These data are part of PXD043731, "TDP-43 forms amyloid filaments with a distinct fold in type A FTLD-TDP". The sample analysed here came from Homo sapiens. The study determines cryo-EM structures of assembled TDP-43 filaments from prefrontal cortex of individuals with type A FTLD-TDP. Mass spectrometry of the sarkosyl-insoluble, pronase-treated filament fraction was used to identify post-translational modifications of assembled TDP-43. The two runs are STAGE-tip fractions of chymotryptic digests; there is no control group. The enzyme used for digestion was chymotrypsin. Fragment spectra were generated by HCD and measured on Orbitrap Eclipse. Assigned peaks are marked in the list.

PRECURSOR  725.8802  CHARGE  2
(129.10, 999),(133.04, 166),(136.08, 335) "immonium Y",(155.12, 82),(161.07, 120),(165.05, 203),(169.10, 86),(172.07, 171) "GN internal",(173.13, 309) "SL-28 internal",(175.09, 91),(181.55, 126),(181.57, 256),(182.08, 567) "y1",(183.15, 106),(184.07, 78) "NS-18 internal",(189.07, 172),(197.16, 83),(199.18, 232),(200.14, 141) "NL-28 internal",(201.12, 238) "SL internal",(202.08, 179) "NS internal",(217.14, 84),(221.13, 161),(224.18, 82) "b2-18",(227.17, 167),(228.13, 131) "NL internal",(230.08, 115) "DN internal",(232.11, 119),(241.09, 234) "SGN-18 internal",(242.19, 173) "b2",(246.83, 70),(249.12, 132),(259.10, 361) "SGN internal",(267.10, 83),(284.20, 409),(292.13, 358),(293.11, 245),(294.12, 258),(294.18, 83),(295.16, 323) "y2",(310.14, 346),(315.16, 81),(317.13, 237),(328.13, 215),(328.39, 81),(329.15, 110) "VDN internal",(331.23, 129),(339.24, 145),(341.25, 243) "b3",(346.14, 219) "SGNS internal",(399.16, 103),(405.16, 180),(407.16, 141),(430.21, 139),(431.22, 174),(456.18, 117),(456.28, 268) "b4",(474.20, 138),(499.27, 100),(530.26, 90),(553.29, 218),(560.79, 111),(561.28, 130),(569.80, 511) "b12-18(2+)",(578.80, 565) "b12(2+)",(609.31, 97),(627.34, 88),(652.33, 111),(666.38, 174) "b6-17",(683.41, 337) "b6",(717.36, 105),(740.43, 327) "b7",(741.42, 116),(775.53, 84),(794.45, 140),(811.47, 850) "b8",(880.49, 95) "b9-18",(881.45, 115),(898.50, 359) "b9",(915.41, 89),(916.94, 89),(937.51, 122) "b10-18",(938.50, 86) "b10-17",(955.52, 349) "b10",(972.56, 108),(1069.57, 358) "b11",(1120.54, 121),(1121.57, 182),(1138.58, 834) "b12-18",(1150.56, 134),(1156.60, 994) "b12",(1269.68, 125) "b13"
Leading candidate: KIVDNLGASGNSLY
ID confidence: almost certain, 99%
Mods: none; Backbone bonds with an ion: 11 of 13; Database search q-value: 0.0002; Neutral mass: 1449.746 Da; Order not shown by the fragments: K1-I2, N5-L6